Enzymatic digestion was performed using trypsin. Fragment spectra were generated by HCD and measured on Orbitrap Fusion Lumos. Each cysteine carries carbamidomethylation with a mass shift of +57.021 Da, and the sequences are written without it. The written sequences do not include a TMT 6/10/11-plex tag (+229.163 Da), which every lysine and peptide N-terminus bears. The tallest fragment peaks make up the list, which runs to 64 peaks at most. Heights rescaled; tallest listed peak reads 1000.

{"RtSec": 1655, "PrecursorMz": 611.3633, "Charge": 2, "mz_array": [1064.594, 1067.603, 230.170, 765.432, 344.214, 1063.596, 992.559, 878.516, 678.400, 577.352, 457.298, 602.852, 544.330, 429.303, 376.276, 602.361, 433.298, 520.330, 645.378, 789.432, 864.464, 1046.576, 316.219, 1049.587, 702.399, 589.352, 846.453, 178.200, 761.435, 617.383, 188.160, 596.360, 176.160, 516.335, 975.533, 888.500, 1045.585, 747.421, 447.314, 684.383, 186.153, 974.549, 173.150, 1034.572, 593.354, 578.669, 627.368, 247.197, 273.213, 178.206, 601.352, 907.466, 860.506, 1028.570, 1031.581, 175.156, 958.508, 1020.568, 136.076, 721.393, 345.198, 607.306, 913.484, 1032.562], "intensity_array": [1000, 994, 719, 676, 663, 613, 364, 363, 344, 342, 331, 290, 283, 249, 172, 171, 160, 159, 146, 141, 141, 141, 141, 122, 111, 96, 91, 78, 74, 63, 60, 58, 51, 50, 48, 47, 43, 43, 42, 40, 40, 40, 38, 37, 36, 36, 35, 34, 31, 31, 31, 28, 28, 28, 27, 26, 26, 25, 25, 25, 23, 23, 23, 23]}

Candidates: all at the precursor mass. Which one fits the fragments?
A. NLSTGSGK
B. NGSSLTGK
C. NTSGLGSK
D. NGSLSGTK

The answer is A. Ion types: b and y; matched: 14 for A, 6 for B, 6 for C and 5 for D.

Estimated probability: 99%
Annotation: cleaved tag (230.17) | a1 (316.22) | b1 (344.21) | y1 (376.28) | a2 (429.30) | y2 (433.30) | b2 (457.30) | a3 (516.34) | y3 (520.33) | b3 (544.33) | y4 (577.35) | prec-H2O²⁺ (602.36) | prec-NH3²⁺ (602.85) | a4 (617.38) | b4-H2O (627.37) | b4 (645.38) | y5 (678.40) | b5-H2O (684.38) | b5 (702.40) | y6-H2O (747.42) | a6 (761.44) | y6 (765.43) | b6 (789.43) | b7 (846.45) | y7-H2O (860.51) | y7 (878.52)